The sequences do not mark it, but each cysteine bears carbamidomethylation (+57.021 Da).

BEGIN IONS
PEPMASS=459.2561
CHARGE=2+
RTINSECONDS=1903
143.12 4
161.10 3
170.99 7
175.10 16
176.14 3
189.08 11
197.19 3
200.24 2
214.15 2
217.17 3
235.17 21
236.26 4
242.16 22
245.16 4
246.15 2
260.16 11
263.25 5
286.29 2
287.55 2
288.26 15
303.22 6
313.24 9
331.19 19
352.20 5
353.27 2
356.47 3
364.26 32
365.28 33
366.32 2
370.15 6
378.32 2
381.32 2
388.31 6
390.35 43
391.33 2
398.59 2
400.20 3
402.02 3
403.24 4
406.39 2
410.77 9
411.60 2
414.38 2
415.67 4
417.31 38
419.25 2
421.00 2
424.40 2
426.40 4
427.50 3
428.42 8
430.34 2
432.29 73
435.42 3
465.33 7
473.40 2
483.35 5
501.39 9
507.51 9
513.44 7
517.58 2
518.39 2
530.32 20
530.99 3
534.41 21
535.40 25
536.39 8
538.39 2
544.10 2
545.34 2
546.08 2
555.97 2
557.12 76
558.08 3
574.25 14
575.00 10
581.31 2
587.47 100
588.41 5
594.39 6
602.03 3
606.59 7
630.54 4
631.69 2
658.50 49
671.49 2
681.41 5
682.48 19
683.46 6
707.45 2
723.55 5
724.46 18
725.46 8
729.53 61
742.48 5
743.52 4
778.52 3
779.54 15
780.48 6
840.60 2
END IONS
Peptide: STAAGIELR
How sure: secure
Mods: none
Calculated monoisotopic mass: 916.4978 Da
Precursor mass error: -0.2 ppm
Intensity explained: 42%
Neutral mass: 916.498 Da
Peak identities: 175.10: y1 | 288.26: y2 | 417.31: y3 | 530.32: y4 | 587.47: y5 | 658.50: y6 | 729.53: y7 | 365.28: y7^2 | 189.08: b2 | 260.16: b3 | 331.19: b4 | 388.31: b5 | 501.39: b6 | 242.16: b3-H2O | 313.24: b4-H2O | 370.15: b5-H2O | 483.35: b6-H2O | 161.10: a2 | 588.41: y5 13C

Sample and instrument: The digestion used trypsin. Low-resolution MS/MS; allow 0.5 m/z on fragment masses.